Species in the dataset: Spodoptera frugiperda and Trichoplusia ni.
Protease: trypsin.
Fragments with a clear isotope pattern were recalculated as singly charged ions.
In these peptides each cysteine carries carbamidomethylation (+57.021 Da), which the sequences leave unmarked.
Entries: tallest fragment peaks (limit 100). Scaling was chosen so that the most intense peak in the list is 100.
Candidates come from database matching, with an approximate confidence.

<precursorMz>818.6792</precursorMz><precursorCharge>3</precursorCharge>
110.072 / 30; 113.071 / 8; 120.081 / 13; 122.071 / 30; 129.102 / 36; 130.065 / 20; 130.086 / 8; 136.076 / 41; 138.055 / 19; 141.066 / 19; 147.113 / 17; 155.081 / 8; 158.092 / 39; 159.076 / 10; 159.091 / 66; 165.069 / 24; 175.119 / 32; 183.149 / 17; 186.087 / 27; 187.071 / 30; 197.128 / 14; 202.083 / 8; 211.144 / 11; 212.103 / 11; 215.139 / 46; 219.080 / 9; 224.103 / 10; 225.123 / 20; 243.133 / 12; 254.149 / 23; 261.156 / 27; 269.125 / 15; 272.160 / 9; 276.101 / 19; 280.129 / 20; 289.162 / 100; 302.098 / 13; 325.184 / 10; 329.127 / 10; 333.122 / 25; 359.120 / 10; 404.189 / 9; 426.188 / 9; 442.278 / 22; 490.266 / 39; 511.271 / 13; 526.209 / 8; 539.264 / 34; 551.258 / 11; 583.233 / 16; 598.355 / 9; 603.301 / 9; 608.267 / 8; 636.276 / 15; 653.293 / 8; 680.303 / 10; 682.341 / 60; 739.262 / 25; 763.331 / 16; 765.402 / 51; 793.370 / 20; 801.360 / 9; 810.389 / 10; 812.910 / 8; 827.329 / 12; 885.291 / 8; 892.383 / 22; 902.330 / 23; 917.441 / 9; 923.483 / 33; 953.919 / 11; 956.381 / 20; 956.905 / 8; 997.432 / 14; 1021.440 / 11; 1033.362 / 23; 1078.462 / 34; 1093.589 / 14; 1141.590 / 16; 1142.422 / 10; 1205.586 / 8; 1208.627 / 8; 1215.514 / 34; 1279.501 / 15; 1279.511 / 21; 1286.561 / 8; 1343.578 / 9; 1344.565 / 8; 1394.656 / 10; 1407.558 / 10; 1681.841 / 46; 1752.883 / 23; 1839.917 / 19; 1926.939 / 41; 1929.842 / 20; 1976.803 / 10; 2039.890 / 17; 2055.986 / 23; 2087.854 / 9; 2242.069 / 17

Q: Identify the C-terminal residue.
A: It is arginine (R).

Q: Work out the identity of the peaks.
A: 175.12 = y1 +R | 289.16 = y2 +N | 404.19 = y3 +D | 551.26 = y4 +F | 680.30 = y5 +E | 827.33 = y6 +M(+15.99) | 956.38 = y7 +E | 1279.51 = y9 +HW | 1407.56 = y10 +Q | 953.92 = y15^2 | 997.43 = y16^2 +S | 186.09 = b2 +NA | 333.12 = b3 +M(+15.99) | 892.38 = y7-CH4SO | 1078.46 = y8-CH4SO | 1215.51 = y9-CH4SO | 1343.58 = y10-CH4SO | 1929.84 = y16-CH4SO | 1976.80 = y16-NH3 | 269.13 = b3-CH4SO | 158.09 = a2 | 110.07 = imm(H) | 120.08 = imm(F) | 159.09 = imm(W)

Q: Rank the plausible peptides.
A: NAM(+15.99)QSGTNNIQHWEM(+15.99)EFDNR, confident

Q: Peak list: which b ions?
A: b2 and b3.

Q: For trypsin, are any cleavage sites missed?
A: Zero.

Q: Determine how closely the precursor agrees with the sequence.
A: Against the calculated m/z of 818.6781, the error is +1.3 ppm.